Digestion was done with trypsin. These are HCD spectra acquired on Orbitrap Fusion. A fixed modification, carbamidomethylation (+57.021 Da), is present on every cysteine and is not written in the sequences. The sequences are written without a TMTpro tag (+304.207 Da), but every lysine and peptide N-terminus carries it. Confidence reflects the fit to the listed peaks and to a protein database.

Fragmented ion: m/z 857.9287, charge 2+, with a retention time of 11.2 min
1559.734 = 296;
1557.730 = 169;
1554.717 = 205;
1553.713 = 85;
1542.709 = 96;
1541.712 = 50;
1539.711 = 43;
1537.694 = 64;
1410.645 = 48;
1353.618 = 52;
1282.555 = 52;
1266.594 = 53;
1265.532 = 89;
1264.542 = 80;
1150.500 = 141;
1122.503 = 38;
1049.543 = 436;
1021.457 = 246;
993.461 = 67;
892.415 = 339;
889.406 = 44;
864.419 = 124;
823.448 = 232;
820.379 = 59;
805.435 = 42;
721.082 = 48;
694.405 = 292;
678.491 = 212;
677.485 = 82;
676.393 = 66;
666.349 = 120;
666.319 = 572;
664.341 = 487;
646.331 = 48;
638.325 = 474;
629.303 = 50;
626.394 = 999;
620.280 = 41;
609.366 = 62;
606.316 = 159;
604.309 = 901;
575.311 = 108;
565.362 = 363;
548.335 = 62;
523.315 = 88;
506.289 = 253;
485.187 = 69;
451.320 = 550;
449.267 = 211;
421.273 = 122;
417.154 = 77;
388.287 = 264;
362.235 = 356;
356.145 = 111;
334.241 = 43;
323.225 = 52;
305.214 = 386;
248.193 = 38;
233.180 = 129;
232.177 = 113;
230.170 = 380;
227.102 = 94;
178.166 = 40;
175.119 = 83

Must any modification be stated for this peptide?
No, none.

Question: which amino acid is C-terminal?
Lysine (K)

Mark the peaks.
cleaved tag at 305.214, a1 at 334.241, int(PEE) at 356.145, b1 at 362.235, a2 at 421.273, b2 at 449.267, y1 at 451.320, int(PEEE) at 485.187, b3 at 506.289, y2-17 at 548.335, y2 at 565.362, a4 at 638.325, b4 at 666.319, y3-18 at 676.393, y3 at 694.405, y4-18 at 805.435, y4 at 823.448, a6 at 864.419, b6 at 892.415, a7 at 993.461, b7 at 1021.457, y6 at 1049.543, a8 at 1122.503, b8 at 1150.500, b9 at 1264.542, y8 at 1266.594, y9 at 1353.618

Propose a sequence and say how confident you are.
1. GSGCPEEENK (prob. 0.99)

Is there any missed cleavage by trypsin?
Missed sites: 0.

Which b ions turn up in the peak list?
b1, b2, b3, b4, b6, b7, b8 and b9.